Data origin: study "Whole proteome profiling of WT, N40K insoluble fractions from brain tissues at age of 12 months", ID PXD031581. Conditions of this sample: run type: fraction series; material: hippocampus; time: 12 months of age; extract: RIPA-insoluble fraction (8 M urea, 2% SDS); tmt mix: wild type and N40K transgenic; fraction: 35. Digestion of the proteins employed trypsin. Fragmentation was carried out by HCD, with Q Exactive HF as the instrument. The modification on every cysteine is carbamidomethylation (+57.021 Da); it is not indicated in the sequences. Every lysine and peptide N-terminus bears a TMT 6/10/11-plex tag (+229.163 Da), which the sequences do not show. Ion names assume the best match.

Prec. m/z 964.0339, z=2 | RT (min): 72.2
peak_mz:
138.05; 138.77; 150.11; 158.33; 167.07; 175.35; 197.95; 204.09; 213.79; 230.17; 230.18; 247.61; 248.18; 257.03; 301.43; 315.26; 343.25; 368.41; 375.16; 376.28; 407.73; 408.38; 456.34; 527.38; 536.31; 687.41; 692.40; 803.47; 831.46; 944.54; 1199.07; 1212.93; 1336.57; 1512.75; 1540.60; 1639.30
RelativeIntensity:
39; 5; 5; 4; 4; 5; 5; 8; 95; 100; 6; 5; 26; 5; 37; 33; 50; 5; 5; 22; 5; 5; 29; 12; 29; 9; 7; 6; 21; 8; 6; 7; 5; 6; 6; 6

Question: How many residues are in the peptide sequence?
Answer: 13 residues in total.

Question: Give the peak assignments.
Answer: 230.17 (cleaved tag); 315.26 (a1); 343.25 (b1); 376.28 (y1); 456.34 (b2); 527.38 (b3); 536.31 (y2); 687.41 (b4); 692.40 (y4); 803.47 (a6); 831.46 (b6); 944.54 (b7)

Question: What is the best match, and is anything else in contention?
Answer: LLACGSLYQGVCK (0.99)

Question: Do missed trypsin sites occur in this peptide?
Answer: There are none.

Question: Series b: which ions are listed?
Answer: b1, b2, b3, b4, b6 and b7.

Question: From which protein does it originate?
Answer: Plexin-A2 (Plxna2, P70207), residues 126 to 138.

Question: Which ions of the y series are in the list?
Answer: y1, y2 and y4.